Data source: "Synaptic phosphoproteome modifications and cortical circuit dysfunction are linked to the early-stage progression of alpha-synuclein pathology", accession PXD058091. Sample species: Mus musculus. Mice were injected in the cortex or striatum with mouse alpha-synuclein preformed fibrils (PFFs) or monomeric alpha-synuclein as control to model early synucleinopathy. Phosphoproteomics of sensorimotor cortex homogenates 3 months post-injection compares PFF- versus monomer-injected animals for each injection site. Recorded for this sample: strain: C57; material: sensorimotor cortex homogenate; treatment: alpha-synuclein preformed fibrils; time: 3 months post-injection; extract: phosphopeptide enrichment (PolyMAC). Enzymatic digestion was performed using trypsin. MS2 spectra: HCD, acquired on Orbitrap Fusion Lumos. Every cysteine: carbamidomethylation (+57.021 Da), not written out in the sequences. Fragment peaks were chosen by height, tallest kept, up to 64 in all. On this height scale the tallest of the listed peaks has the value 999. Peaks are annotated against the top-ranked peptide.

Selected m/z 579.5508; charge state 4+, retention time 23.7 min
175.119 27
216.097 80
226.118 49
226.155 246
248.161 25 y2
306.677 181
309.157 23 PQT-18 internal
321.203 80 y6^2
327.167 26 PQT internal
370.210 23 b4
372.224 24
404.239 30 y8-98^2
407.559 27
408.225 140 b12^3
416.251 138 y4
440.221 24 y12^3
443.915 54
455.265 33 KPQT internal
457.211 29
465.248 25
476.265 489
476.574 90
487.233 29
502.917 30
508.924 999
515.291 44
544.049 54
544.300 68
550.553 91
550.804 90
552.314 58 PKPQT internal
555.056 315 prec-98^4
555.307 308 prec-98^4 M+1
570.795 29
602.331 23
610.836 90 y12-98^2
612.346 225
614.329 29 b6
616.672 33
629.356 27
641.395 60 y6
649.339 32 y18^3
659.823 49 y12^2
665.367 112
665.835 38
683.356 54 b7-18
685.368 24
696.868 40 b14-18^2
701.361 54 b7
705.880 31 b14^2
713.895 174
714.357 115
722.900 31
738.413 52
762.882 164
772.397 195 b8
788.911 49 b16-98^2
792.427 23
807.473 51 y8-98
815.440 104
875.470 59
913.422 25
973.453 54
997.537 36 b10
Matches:
1. SGPKPFSAPKPQTSPS[Phospho]PKPATK - 65%
2. SGPKPFSAPKPQTS[Phospho]PSPKPATK - 25%
The site of the modification is ambiguous.
Protein: Adenylyl cyclase-associated protein 1 (Cap1, P40124); Taxon: Mus musculus